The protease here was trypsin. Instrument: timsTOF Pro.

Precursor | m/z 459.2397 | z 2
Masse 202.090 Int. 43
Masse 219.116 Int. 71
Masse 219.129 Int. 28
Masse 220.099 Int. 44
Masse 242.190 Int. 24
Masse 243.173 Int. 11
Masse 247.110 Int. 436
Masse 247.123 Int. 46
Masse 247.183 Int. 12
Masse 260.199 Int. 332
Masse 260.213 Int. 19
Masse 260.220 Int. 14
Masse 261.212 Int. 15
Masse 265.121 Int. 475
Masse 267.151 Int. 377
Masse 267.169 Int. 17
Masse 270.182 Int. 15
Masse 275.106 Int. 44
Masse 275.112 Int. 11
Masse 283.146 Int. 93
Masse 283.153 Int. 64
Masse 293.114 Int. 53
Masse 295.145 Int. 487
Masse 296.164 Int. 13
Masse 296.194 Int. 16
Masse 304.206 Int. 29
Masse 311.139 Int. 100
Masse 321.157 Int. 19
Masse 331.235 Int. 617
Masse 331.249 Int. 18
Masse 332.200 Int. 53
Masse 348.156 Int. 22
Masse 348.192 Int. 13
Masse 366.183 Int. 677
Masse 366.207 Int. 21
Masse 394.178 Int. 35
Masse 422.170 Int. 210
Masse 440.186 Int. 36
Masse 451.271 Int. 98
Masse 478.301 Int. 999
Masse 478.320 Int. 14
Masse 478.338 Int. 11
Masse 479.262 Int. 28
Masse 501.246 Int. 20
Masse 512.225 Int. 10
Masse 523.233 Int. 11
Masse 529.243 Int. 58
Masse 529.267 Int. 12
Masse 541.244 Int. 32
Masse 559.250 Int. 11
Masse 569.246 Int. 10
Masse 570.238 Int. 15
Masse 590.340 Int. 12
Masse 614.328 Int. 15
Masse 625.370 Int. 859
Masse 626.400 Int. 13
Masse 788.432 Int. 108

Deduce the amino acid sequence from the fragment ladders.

The neutral mass is 916.465 Da for the 2+ precursor at m/z 459.2397.

y ions read from the C-terminal end; the starting point is water plus a proton (19.018):
y2 260.199: +241.181 = perhaps K + L/I (order unknown)
y3 331.235: +71.036 = A
y4 478.301: +147.066 = F
y5 625.370: +147.069 = F
y6 788.432: +163.062 = Y
From the last y ion to the whole peptide (MH+): 129.04 = E

b ions in order from the N-terminus, measured from a proton (1.007):
b2 293.114: +292.107 = perhaps E + Y (order unknown)
b3 440.186: +147.072 = F

So far the sequence reads EYFFA[241.181], with masses in place of the unread parts.

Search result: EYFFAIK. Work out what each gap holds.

IK accounts for the 241.181 gap (calc. 241.179).
Whole peptide: calculated 916.469 Da, measured 916.465.

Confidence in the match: 99%
Matched peaks:
y2-NH3	243.173
y2	260.199
a2	265.121
internal FF-CO	267.151
b2-H2O	275.106
internal YF-CO	283.146
b2	293.114
internal FF	295.145
internal YF	311.139
y3	331.235
internal FAI	332.200
internal FFA	366.183
b3-H2O	422.170
b3	440.186
y4	478.301
internal FFAI	479.262
internal YFFA	529.243
b4-H2O	569.246
y5	625.370
y6	788.432